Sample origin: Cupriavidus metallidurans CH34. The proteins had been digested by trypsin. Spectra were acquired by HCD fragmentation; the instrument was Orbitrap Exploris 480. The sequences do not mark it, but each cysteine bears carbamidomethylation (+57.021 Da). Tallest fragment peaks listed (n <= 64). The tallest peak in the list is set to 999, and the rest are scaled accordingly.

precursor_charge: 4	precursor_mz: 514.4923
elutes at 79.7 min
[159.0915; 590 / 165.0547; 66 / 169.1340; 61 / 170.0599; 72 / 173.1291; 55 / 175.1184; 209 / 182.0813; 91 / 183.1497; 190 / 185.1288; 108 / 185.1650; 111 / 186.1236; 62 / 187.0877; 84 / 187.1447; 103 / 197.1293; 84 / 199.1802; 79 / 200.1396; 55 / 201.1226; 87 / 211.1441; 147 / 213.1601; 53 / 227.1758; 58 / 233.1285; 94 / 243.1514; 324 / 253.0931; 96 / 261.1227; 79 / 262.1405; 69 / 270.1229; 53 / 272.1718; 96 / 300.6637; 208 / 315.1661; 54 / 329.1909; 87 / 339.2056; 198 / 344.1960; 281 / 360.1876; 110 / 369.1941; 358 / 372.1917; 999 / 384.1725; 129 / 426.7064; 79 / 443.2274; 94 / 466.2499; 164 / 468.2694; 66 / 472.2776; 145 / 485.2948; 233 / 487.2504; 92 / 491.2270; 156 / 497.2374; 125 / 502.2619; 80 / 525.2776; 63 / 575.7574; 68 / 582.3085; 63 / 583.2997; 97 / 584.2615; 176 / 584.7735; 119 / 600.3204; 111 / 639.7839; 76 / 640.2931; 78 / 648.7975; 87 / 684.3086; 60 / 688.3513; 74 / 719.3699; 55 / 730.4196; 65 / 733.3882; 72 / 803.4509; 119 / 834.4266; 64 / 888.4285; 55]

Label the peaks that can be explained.
175.12,y(1)
272.17,y(2)
485.29,y(4)
243.15,y(4) 2+
600.32,y(5)
300.66,y(5) 2+
369.19,y(6) 2+
426.71,y(7) 2+
491.23,y(8) 2+
584.26,y(9) 2+
648.80,y(10) 2+
684.31,y(11) 2+
261.12,b(2)
502.26,b(4)
688.35,b(5)
888.43,b(7)
468.27,y(4)-NH3
583.30,y(5)-NH3
575.76,y(9)-NH3 2+
639.78,y(10)-H2O 2+
233.13,a(2)
183.15,PL-CO internal
211.14,PL internal
253.09,DH internal
525.28,PLQW internal
159.09,Imm-W

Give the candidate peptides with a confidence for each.
1. YPLQWAEWEDHN(+0.98)GRPR [99%]